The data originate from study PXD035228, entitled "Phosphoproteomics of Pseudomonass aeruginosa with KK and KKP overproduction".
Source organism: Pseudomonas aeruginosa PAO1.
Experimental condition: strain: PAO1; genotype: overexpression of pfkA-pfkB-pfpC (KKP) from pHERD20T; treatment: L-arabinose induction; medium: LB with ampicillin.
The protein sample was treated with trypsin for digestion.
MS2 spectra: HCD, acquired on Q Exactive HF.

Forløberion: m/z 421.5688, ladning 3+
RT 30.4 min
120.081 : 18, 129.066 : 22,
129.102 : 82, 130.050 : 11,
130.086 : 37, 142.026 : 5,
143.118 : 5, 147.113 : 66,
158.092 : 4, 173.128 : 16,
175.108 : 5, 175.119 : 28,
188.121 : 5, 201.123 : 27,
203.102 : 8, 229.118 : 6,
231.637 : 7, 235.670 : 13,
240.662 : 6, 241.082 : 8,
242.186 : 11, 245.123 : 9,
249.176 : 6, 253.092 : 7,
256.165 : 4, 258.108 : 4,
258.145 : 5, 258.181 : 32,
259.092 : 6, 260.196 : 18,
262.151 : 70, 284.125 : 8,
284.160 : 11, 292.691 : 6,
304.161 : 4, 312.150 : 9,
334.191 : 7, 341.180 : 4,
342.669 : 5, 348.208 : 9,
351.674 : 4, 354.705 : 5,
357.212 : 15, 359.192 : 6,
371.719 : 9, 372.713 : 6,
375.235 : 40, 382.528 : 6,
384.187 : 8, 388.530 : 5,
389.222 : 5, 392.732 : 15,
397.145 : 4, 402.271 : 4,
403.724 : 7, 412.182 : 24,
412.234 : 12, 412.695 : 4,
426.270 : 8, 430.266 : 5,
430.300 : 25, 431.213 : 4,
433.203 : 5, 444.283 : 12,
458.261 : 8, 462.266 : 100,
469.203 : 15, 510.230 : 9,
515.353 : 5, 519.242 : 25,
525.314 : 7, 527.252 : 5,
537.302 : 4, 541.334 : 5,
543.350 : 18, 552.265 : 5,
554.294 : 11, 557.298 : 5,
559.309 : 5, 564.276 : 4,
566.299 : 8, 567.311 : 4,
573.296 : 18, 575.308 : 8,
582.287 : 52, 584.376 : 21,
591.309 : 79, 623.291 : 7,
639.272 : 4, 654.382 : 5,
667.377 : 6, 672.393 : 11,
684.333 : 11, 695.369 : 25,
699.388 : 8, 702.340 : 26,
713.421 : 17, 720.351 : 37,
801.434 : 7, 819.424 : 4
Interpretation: LKTTVEESLSR
Chance of being right: 0.99
Calculated mass: 1261.6878 Da | Error: -2.5 ppm | Intensity explained: 37% | Bonds covered: 9 of 10 | Source protein: Type IV major pilin protein PilA (pilA, P04739) | Position in protein: 49-59 | Taxon: Pseudomonas aeruginosa | Measured neutral mass: 1261.685 Da | Peptide ends: one end was not made by the enzyme | Stretches of unproven order: none
Fragment assignments: y1-17 158.09, y1 175.12, y3^2+ 188.12, y4^2+ 231.64, b2 242.19, y2-17 245.12, y2 262.15, y6-18^2+ 351.67, y3 375.24, b4-18 426.27, internal-KTTV 430.27, internal-TTVE 431.21, b4 444.28, y4 462.27, a5 515.35, b5 543.35, y10-18^2+ 566.30, y5-18 573.30, y10^2+ 575.31, y5 591.31, b6-18 654.38, b6 672.39, y6-18 702.34, y6 720.35, b7 801.43, y7 819.42